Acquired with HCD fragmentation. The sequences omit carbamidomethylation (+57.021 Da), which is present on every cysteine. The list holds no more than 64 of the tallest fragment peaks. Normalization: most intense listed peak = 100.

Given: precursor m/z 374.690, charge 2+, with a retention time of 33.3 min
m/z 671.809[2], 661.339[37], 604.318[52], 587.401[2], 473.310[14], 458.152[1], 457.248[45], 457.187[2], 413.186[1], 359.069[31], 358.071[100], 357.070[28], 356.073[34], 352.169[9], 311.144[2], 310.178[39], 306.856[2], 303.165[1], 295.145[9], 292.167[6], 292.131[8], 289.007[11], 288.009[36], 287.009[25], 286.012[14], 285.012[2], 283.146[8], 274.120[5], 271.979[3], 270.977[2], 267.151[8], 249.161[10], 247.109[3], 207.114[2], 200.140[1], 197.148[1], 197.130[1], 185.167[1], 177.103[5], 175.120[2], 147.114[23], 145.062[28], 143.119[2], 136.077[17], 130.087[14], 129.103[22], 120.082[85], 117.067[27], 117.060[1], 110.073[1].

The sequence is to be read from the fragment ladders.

Precursor: m/z 374.690; charge: 2+; neutral mass: 747.365 Da.

Stepping through the y ions from the C-terminus, beginning from water plus a proton (19.018):
y1 147.114: +128.096 = K
y2 310.178: +163.064 = Y
y3 457.248: +147.070 = F
y4 604.318: +147.070 = F
y5 661.339: +57.021 = G
Between the last y ion and the whole peptide (MH+): 87.03 = S

b series, N-terminal end first, starting from the mass of a proton (1.007):
b2 145.062: +144.055 = tentatively G + S, order unknown
b3 292.131: +147.069 = F
Beyond the last b ion, up to the whole peptide (MH+, less water): 438.23 = unidentified residues

Answer: the peptide is SGFFYK, with calculated mass 747.359 Da.

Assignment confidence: 0.99
Assignments:
120.082 → immonium F
604.318 → y4
457.248 → y3
310.178 → y2
661.339 → y5
145.062 → b2
117.067 → a2
147.114 → y1
129.103 → y1-H2O
136.077 → immonium Y
130.087 → y1-NH3
295.145 → int(FF)
352.169 → int(GFF)
292.131 → b3
267.151 → int(FF-CO)
292.167 → y2-H2O
274.120 → b3-H2O